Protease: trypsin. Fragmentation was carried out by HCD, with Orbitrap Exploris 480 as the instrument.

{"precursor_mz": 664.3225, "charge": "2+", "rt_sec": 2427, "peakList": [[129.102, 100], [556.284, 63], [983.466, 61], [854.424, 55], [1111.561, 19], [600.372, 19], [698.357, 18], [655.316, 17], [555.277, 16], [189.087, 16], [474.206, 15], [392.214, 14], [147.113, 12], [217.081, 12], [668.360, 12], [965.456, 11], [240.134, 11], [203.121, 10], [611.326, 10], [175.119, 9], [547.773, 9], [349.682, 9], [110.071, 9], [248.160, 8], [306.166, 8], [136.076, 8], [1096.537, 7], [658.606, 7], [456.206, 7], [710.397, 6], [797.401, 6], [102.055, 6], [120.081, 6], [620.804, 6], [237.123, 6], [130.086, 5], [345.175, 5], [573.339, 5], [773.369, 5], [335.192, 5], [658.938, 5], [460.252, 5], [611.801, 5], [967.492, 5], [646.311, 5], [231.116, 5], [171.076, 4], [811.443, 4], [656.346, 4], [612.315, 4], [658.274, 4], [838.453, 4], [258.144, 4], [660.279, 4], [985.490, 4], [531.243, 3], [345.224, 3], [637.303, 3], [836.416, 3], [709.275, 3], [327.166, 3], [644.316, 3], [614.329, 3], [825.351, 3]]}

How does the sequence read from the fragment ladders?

The 2+ precursor ion, m/z 664.3225, has neutral mass 1326.630 Da.

y ladder as read from the C-terminus, with water plus a proton (19.018) as the base:
y1 147.113: +128.095 = K
y2 248.160: +101.047 = T
y3 335.192: +87.032 = S
y4 392.214: +57.022 = G
y5 555.277: +163.063 = Y
y6 668.360: +113.083 = L/I
y7 797.401: +129.041 = E
y8 854.424: +57.023 = G
y9 983.466: +129.042 = E
y10 1111.561: +128.095 = K
From the last y ion to the whole peptide (MH+): 216.08 = perhaps D + T, or E + S (order unknown)

b series, read from the N-terminus, starting from a proton (1.007):
b2 217.081: +216.074 = perhaps D + T, or E + S (order unknown)
b3 345.175: +128.094 = K
b? 531.243: +186.068 = perhaps W, or A + D, or E + G (order unknown)
b? 660.279: +129.036 = E
b? 773.369: +113.090 = L/I

These steps get as far as <gap 216.074>KEGELYGSTK, leaving the gaps open. L stands for leucine or isoleucine, which have the same mass.

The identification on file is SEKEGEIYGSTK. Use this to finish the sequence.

SE weighs 216.075, for the gap of 216.074.
The peptide's calculated mass is 1326.630 Da.

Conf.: confident, 99%
Fragment assignments: 102.06 = imm E, 129.10 = y1-H2O, 130.09 = y1-NH3, 136.08 = imm Y, 147.11 = y1, 189.09 = a2, 217.08 = b2, 240.13 = internal EK-H2O, 248.16 = y2, 258.14 = internal EK, 327.17 = b3-H2O, 335.19 = y3, 345.18 = b3, 392.21 = y4, 456.21 = b4-H2O, 531.24 = b5, 547.77 = y10-NH3++, 555.28 = y5, 556.28 = y10++, 611.80 = y11-H2O++, 620.80 = y11++, 655.32 = parent-H2O++, 660.28 = b6, 668.36 = y6, 773.37 = b7, 797.40 = y7, 836.42 = y8-H2O, 854.42 = y8, 965.46 = y9-H2O, 983.47 = y9, 1111.56 = y10